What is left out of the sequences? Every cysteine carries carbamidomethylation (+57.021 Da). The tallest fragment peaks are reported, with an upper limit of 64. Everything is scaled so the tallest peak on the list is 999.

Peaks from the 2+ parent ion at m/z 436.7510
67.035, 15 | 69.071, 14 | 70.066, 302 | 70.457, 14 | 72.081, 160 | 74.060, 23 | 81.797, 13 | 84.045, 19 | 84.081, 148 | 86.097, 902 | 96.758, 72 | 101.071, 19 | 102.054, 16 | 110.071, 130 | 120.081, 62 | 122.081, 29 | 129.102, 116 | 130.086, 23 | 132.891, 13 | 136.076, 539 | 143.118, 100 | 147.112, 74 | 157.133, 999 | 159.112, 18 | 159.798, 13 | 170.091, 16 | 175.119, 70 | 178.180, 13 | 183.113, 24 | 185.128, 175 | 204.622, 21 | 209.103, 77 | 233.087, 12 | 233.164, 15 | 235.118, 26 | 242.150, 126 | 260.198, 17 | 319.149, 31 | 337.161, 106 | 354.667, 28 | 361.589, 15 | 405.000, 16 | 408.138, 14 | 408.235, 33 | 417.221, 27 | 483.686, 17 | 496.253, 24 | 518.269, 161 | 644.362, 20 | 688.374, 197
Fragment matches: a2 157.133 | immonium L/I 86.097 | y6 688.374 | b2 185.128 | y4 518.269 | b3 242.150 | y1 175.119 | y3 417.221 | immonium T 74.060 | immonium Q-NH3 84.045 | immonium Q 101.071
Likeliest peptide: AIGITNQR (high, 95%)
PTMs: none
Molecular formula: C36H65N13O12
Error: -0.1 ppm
Share of listed intensity explained: 53%
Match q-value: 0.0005
Order taken from the database: A1-I2, N6-Q7

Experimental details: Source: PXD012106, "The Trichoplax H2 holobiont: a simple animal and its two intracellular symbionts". The sample was prepared from Trichoplax sp. H2. The sample: material: whole animals. The protease here was trypsin. Fragmentation: HCD; instrument: Q Exactive.